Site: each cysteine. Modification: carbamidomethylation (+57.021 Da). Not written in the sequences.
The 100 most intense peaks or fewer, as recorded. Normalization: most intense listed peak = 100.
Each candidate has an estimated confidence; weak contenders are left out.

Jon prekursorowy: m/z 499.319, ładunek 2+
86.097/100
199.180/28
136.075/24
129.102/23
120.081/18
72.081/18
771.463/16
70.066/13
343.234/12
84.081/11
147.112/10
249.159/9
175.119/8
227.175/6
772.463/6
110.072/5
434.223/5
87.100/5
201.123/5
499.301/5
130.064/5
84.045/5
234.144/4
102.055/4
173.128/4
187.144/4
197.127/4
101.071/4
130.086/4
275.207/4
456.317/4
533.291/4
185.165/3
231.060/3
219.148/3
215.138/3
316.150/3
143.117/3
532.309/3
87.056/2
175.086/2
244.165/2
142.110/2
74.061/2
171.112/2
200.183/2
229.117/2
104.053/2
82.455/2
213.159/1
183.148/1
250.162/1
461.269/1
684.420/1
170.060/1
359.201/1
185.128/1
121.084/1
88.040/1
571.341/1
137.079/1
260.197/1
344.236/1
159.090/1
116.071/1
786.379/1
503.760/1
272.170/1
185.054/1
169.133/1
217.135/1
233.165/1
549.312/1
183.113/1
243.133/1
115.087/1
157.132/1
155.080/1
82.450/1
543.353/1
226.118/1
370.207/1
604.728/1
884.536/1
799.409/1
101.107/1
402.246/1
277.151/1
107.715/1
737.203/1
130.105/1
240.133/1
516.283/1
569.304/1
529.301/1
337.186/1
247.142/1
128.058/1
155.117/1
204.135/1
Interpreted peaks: 147.112 [y1 +K] | 343.234 [y3 +PV] | 456.317 [y4 +L] | 571.341 [y5 +D] | 771.463 [y7 +SL] | 884.536 [y8 +I] | 227.175 [b2 +II] | 129.102 [y1-18] | 130.086 [y1-17] | 199.180 [a2] | 169.133 [int(PV-28)] | 173.128 [int(IS-28)] | 183.113 [int(IS-18)] | 197.127 [int(PV)] | 201.123 [int(IS)] | 229.117 [int(LD)] | 316.150 [int(SLD)] | 70.066 [imm P] | 72.081 [imm V] | 84.081 [imm K-17] | 86.097 [imm L/I] | 88.040 [imm D] | 101.107 [imm K] | 87.100 [imm L/I+i] | 130.105 [y1-18+i] | 200.183 [a2+i] | 344.236 [y3+i] | 772.463 [y7+i]
Peptide call: IISLDLPVK, 0.99
PTMs: none; Elemental formula: C47H84N10O13; Theoretical neutral mass: 996.6219 Da; Precursor neutral mass: 996.623 Da; Stretches of unproven order: S3-L4, P7-V8

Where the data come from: Organism: Nasonia vitripennis. The protein sample was treated with trypsin for digestion. Which instrument? Q Exactive HF.